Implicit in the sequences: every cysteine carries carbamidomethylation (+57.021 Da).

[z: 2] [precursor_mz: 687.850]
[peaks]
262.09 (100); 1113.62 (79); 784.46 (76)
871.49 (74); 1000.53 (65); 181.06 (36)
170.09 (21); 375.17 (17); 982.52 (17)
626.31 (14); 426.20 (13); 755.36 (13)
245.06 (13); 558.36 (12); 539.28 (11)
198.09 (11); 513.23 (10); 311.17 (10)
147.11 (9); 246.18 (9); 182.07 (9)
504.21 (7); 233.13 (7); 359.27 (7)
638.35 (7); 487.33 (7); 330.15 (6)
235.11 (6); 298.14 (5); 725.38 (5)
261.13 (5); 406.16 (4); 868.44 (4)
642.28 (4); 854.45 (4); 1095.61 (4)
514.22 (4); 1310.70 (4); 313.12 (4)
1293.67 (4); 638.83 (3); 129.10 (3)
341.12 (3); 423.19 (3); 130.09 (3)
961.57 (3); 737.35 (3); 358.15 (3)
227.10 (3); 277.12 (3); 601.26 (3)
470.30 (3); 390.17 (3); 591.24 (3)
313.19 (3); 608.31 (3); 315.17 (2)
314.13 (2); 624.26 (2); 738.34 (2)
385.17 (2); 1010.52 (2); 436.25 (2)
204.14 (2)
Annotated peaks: y1+ (147.11), y2+ (246.18), y3+ (359.27), y4+ (487.33), y5+ (558.36), y7+ (784.46), y8+ (871.49), y8++ (436.25), y9+ (1000.53), y10+ (1113.62), b2+ (262.09), b3+ (375.17), b4+ (504.21), b5+ (591.24), y1-H2O+ (129.10), y1-NH3+ (130.09), y4-NH3+ (470.30), y9-H2O+ (982.52), y10-H2O+ (1095.61), b2-CH4SO+ (198.09), b2-NH3+ (245.06), b3-CH4SO+ (311.17), b3-NH3+ (358.15), PE internal (227.10), M(ox)L-CO internal (233.13), M(ox)L internal (261.13), PEA internal (298.14), AQI internal (313.19), ESP internal (314.13), SPEA internal (385.17), M(ox)LE internal (390.17), PEAQ internal (426.20), PEAQI internal (539.28), PEAQIV internal (638.35)
Top candidate: NM(ox)LESPEAQIVK (0.99)
Share of listed intensity explained: 76% | Observed mass: 1373.685 Da

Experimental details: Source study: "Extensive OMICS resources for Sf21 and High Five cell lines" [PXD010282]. The study's record names Spodoptera frugiperda and Trichoplusia ni. Protease for the digest: trypsin. Note that fragments of known charge are reported as if singly charged.